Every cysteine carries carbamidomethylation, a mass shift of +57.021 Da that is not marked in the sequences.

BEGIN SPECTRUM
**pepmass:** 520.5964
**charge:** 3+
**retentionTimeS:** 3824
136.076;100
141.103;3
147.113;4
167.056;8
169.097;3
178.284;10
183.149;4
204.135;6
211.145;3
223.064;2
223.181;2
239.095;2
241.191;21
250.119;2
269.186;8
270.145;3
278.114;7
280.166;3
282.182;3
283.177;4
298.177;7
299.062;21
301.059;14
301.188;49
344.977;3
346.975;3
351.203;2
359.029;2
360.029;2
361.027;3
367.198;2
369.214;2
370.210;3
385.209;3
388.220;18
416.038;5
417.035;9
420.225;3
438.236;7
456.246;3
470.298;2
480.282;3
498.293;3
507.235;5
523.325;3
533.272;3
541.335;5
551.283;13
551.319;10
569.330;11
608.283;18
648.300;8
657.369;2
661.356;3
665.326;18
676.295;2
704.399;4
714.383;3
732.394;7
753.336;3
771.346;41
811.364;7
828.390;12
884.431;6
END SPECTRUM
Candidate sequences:
  APISSLYYNYSPGK (high)
Molecular formula: C73H106N16O22; Backbone bonds with an ion: 12 of 13; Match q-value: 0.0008; Neutral mass: 1558.767 Da; Order taken from the database: A1-P2
Matched peaks:
136.076 immonium Y
141.103 a2
147.113 y1
169.097 b2
183.149 PI-CO internal
204.135 y2
211.145 PI internal
250.119 YN-CO internal
278.114 YN internal
280.166 PIS-H2O internal
282.182 b3
283.177 y3-H2O
298.177 PIS internal
301.188 y3
351.203 b4-H2O
369.214 b4
370.210 y4-H2O
385.209 PISS internal
388.220 y4
438.236 b5-H2O
456.246 b5
498.293 PISSL internal
533.272 y5-H2O
541.335 a6
551.283 y5
551.319 b6-H2O
569.330 b6
648.300 y6-NH3
661.356 PISSLY internal
665.326 y6
704.399 a7
714.383 b7-H2O
732.394 b7
811.364 y7-NH3
828.390 y7

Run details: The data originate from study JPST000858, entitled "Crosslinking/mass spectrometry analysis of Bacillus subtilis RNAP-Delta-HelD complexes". Recorded for this sample: organism: Bacillus subtilis; material: purified RNA polymerase complex; genotype: RNAP from helD and rpoE (delta) deletion strain; treatment: HelD added; extract: unfractionated digest (10%). Protease used: trypsin. The peptides were measured on Orbitrap Fusion Lumos.